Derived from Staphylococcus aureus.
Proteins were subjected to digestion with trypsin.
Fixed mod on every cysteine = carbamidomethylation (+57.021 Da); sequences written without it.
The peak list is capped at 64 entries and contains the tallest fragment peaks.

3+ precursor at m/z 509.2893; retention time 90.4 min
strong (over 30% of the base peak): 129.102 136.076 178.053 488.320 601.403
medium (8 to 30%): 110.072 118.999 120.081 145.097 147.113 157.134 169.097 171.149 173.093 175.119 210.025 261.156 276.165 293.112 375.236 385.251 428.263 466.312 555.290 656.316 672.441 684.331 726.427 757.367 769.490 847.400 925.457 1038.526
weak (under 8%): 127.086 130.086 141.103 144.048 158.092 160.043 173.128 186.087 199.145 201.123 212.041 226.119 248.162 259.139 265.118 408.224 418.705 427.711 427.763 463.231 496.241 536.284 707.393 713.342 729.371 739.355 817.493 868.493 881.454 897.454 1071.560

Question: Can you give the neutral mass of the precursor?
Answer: 1524.846 Da [(m/z − 1.00728) × 3].

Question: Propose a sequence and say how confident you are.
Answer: LCRPETPAIIVTR [99%]

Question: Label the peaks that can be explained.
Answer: y1 175.119 | y2 276.165 | y3 375.236 | y4 488.320 | y5 601.403 | y6 672.441 | y7 769.490 | y7++ 385.251 | b5 656.316 | b6 757.367 | b7++ 427.711 | b8 925.457 | b8++ 463.231 | y1-NH3 158.092 | y2-NH3 259.139 | b6-H2O 739.355 | b7-H2O++ 418.705 | a6 729.371 | PETPA internal 496.241

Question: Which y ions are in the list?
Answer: y1, y2, y3, y4, y5, y6 and y7.